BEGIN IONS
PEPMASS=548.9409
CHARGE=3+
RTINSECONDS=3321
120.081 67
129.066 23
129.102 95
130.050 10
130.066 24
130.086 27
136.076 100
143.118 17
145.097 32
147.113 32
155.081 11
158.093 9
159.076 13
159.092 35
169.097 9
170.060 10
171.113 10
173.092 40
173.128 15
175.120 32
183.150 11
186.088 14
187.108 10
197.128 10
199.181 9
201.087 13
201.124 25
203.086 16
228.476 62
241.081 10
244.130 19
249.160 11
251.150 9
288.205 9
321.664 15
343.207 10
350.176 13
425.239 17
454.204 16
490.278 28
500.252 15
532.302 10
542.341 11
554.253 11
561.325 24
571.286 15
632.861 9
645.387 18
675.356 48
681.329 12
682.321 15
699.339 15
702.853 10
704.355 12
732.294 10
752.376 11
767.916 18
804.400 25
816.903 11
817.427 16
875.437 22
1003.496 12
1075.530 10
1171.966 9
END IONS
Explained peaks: 120.081 immonium F | 145.097 a2 | 155.081 b2-H2O | 169.097 y2-H2O | 173.092 b2 | 187.108 y2 | 244.130 b3 | 343.207 y3 | 490.278 y4 | 500.252 b6 | 554.253 b7-NH3 | 571.286 b7 | 675.356 y6 | 681.329 b9-H2O | 682.321 b9-NH3 | 699.339 b9 | 752.376 b10-H2O | 804.400 y7 | 875.437 y8 | 1003.496 y10
Candidates:
#1 TAAANAAAGAAENAFRAP	99%
Modified residues: none | Chemical formula: C69H109N23O24 | Calculated mass: 1643.8016 Da | Organism: Homo sapiens | Measured neutral mass: 1643.801 Da

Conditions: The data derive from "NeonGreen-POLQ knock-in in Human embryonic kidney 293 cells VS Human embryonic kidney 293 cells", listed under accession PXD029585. This sample is of Homo sapiens origin. The digesting enzyme was trypsin. Fragmentation was carried out by HCD, with Orbitrap Exploris 480 as the instrument.